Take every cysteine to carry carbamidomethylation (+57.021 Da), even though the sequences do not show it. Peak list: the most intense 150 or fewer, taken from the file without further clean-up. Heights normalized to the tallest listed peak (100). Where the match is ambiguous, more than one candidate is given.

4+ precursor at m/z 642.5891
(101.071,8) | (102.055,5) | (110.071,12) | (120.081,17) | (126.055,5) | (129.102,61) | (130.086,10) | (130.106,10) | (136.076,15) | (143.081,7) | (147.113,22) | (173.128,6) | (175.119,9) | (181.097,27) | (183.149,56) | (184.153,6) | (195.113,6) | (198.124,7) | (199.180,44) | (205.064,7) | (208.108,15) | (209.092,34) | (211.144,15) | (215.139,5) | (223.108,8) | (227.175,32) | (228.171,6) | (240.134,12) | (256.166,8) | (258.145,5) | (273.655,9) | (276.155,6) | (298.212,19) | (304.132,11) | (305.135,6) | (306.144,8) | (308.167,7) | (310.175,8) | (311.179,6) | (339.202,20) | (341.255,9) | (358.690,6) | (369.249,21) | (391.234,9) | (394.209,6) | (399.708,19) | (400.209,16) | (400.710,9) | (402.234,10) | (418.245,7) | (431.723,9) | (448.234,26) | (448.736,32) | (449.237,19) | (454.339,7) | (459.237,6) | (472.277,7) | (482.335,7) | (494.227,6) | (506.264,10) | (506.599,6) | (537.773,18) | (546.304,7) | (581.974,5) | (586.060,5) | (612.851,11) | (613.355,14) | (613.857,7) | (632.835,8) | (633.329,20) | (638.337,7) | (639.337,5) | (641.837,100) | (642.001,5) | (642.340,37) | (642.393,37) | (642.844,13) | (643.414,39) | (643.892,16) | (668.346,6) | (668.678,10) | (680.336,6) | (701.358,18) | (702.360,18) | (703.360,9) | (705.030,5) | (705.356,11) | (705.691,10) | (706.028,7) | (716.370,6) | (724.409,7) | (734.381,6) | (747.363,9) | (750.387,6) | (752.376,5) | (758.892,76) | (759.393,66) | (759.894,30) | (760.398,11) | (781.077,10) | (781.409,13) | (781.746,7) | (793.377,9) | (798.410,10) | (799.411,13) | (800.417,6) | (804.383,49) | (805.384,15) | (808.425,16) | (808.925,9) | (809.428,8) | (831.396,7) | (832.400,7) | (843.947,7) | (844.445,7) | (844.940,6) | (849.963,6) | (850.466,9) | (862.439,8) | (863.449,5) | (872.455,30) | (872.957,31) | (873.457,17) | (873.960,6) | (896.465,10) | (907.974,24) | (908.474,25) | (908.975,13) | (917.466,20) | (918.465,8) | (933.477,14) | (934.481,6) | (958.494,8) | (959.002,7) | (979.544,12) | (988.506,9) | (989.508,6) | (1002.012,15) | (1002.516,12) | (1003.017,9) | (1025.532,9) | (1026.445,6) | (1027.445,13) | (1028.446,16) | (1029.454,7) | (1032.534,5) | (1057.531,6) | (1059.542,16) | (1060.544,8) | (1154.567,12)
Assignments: 147.11 y1+ +K; 276.16 y2+ +E; 494.23 y4+ +SM; 793.38 y7+ +GEI; 758.89 y13++; 506.26 y13+++; 808.43 y14++ +V; 843.95 y15++ +A; 872.46 y16++ +G; 581.97 y16+++; 907.97 y17++ +A; 958.49 y18++ +T; 1002.01 y19++ +S; 668.35 y19+++; 781.08 y22+++ +PIQ; 586.06 y22++++; 129.10 y1-H2O+; 130.09 y1-NH3+; 258.15 y2-H2O+; 701.36 y12-H2O++; 1057.53 y20-NH3++; 208.11 b2-H2O+; 209.09 b2-NH3+; 306.14 b3-NH3+; 418.25 b4-H2O+; 546.30 b5-H2O+; 633.33 b6-H2O+; 734.38 b7-H2O+; 862.44 b9-H2O+; 933.48 b10-H2O+; 101.07 a1+; 198.12 a2+; 642.34 precursor++++; 339.20 int PIQ; 724.41 int PVRNEK; 102.06 imm. E; 130.11 y1-H2O+ iso1; 506.60 y13+++ iso1; 668.68 y19+++ iso1; 759.39 y13++ iso1; 759.89 y13++ iso2; 760.40 y13++ iso3; 781.41 y22+++ iso1; 781.75 y22+++ iso2; 808.93 y14++ iso1; 809.43 y14++ iso2; 844.45 y15++ iso1; 844.94 y15++ iso2; 863.45 b9-H2O+ iso1; 872.96 y16++ iso1; 873.46 y16++ iso2; 873.96 y16++ iso3; 908.47 y17++ iso1; 908.98 y17++ iso2; 934.48 b10-H2O+ iso1; 959.00 y18++ iso1; 1002.52 y19++ iso1; 1003.02 y19++ iso2
Suggested sequence: QPPIQSTAGAVPVRNEKGEISMEK isolated at M+1 (good)
PTMs: none
Chemical formula: C109H184N32O37S
Share of listed intensity explained: 41%
Protein match: Microfibrillar-associated protein 1 (MFAP1, P55081)
Measured neutral mass: 2566.327 Da (M+1 peak)
Order not shown by the fragments: Q1-P2, P3-Q5, P12-K17, G18-I20, S21-M22

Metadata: This one is from Homo sapiens. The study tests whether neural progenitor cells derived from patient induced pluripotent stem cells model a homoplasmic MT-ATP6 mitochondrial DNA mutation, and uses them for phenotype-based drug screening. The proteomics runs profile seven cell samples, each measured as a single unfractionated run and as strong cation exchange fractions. Recorded for this sample: method: strong cation exchange fractionation; extract: strong cation exchange peptide fraction; fraction: SCX fraction X. Digestion of the proteins employed trypsin. Fragmentation technique: HCD.